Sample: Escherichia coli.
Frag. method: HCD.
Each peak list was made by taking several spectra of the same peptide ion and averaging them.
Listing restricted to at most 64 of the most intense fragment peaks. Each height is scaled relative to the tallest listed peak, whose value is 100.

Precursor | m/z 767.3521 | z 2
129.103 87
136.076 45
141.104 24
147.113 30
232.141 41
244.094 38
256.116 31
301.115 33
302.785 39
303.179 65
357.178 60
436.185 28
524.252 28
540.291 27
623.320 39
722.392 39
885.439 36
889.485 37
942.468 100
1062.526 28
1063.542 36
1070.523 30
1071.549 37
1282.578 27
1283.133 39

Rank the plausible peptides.
ADNYQGYVVYEGR
Probability correct: 0.99

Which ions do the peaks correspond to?
y2 at 232.141 | y4 at 524.252 | y5 at 623.320 | y6 at 722.392 | y7 at 885.439 | y8 at 942.468 | y9 at 1070.523 | b3 at 301.115 | Imm-Y at 136.076

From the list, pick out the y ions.
y2, y4, y5, y6, y7, y8 and y9.

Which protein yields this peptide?
3-dehydro-D-guloside 4-epimerase (ycjR, P76044), residues 230 to 242.